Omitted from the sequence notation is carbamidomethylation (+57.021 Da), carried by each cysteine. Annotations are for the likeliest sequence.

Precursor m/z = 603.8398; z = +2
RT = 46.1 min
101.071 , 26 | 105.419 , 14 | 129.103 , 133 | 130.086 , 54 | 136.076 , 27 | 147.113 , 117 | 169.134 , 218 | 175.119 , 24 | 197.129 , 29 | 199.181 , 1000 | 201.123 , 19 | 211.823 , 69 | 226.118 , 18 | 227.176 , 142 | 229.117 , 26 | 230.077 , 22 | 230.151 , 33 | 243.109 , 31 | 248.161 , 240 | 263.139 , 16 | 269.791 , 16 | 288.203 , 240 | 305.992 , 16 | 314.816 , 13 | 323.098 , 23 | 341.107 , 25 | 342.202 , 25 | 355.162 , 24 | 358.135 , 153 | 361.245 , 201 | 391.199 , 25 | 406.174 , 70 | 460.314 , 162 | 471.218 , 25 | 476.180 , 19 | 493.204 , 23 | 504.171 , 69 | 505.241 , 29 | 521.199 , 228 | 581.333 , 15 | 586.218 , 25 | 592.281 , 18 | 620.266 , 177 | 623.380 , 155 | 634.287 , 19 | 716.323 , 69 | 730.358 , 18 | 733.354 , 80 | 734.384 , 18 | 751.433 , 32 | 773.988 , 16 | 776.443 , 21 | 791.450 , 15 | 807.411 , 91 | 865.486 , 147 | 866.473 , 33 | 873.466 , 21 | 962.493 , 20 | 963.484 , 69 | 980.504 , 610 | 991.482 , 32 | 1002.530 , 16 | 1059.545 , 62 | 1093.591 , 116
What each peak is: 147.11 -> y1 +K | 248.16 -> y2 +T | 361.25 -> y3 +I | 460.31 -> y4 +V | 623.38 -> y5 +Y | 751.43 -> y6 +Q | 865.49 -> y7 +N | 980.50 -> y8 +D | 1093.59 -> y9 +I | 227.18 -> b2 +II | 342.20 -> b3 +D | 129.10 -> y1-H2O | 130.09 -> y1-NH3 | 230.15 -> y2-H2O | 962.49 -> y8-H2O | 963.48 -> y8-NH3 | 199.18 -> a2 | 201.12 -> internal ID-CO | 229.12 -> internal ID | 230.08 -> internal DN | 243.11 -> internal NQ | 263.14 -> internal YV | 358.14 -> internal DNQ | 391.20 -> internal QYV | 406.17 -> internal NQY | 471.22 -> internal IDNQ | 505.24 -> internal NQYV | 521.20 -> internal DNQY | 101.07 -> immonium Q | 136.08 -> immonium Y
Rank 1: IIDNQYVITK
Est. probability: 99%
Calculated monoisotopic mass: 1205.6656 Da
Explained intensity: 71%
Protein: Exported protein (CD630_13540, Q18BM0)
Neutral mass: 1205.665 Da
Residues whose order the peaks leave open: none

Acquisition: Sample from Clostridioides difficile 630. Experimental condition: strain: 630; material: spores; extract: total spore proteins, urea 8 M. The proteins had been digested by trypsin. Spectra from Q Exactive HF, fragmentation method HCD.